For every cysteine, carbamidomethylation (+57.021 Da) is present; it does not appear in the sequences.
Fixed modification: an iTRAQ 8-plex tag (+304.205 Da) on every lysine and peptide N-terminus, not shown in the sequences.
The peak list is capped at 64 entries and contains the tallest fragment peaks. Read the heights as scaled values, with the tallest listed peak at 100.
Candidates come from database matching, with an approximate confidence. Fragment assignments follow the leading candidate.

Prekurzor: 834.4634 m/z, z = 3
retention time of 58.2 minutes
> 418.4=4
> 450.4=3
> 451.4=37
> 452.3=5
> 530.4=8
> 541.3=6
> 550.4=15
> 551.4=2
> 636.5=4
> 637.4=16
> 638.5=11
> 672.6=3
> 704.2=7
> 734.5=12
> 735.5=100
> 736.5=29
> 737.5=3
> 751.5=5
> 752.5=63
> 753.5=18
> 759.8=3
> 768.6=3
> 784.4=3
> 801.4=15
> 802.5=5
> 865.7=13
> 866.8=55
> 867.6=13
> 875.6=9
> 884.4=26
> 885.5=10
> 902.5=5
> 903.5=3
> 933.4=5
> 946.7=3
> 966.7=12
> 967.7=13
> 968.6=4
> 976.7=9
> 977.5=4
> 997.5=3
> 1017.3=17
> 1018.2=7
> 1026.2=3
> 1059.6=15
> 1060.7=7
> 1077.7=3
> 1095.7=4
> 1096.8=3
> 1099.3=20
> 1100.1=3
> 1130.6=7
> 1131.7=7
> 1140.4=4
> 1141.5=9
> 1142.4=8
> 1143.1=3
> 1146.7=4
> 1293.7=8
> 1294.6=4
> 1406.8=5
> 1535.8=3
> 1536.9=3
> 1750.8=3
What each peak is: y1 +K = 451.4; y2 +V = 550.4; y3 +S = 637.4; y4 +D = 752.5; y5 +I = 865.7; y6 +T = 966.7; y7 +E = 1095.7; y13²⁺ = 884.4; b1 +L = 418.4; b3 +M(+15.99)A = 636.5; b4 +V = 735.5; b6 +PN = 946.7; b7 +L = 1059.6; b7²⁺ = 530.4; b8 +S = 1146.7; b9 +M(+15.99) = 1293.7; b10 +L = 1406.8; b10²⁺ = 704.2; b11 +E = 1535.8; b11²⁺ = 768.6; b15²⁺ = 976.7; b16²⁺ +V = 1026.2; y4-H2O = 734.5; y7-H2O = 1077.7; b13-H2O²⁺ = 866.8; b15-H2O²⁺ = 967.7; b16-H2O²⁺ = 1017.3; y1+i = 452.3; y2+i = 551.4; b4+i = 736.5; y4+i = 753.5; b7+i = 1060.7; y7+i = 1096.8; b9+i = 1294.6; b11+i = 1536.9
Top candidate: LM(+15.99)AVPNLSM(+15.99)LETIDSVK - 99%
Monoisotopic mass: 2500.3742 Da
Precursor error: -2.3 ppm
Intensity explained: 74%
Bonds covered: 14 of 16
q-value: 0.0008
Measured neutral mass: 2500.368 Da
Order not fixed by the main ion series: M2-A3, P5-N6

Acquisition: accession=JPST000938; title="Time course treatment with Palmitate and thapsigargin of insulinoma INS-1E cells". Origin (species): Rattus rattus. Conditions of this sample: material: INS-1E insulinoma cells; strain: INS-1E. Enzyme used for proteolysis: trypsin. The spectra come from LTQ Orbitrap Velos, and fragmentation was by CID. Fragment masses are of low resolution, good to about 0.5 m/z.